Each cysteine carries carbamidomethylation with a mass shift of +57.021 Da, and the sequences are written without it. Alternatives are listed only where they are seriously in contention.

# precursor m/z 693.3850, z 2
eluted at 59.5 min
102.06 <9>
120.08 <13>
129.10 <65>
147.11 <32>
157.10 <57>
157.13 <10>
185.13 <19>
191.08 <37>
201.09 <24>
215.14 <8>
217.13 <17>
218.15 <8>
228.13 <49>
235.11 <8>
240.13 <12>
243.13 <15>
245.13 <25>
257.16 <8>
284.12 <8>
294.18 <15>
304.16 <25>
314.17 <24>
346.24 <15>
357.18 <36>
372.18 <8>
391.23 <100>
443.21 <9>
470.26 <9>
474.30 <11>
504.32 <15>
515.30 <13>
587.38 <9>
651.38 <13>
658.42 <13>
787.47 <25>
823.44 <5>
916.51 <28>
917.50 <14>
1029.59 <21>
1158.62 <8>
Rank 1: [Carbamyl]-LAELEEALQKAK - confident
Mods: carbamylation on the N-terminus
Chemical formula: C60H104N16O21
Precursor mass error: -0.5 ppm
Intensity explained: 63%
Protein match: Keratin, type II cytoskeletal 5 (KRT5, P13647)
Position in protein: 432-443
Taxon: Homo sapiens
Measured neutral mass: 1384.755 Da
Order not shown by the fragments: none
Fragment ions: 147.11: y1; 218.15: y2; 346.24: y3; 474.30: y4; 587.38: y5; 658.42: y6; 787.47: y7; 916.51: y8; 1029.59: y9; 515.30: y9++; 1158.62: y10; 157.10: b1; 228.13: b2; 357.18: b3; 470.26: b4; 129.10: a1; 157.13: internal AL-CO; 185.13: internal AL; 201.09: internal AE; 215.14: internal EL-CO; 243.13: internal EL; 257.16: internal QK; 314.17: internal AEL; 372.18: internal ELE; 443.21: internal AELE; 102.06: immonium E

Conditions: Origin (species): Homo sapiens. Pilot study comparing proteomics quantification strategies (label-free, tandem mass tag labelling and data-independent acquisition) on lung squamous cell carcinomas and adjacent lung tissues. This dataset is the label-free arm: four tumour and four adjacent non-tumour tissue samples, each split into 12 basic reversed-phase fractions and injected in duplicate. Sample details: material: lung tissue; clinical group: lung squamous cell carcinoma tumor; method: label-free LC-MS/MS, Q Exactive, basic reversed-phase fractionation; fraction: bRPLC fraction 08. The protease here was trypsin. How were the ions fragmented? By HCD.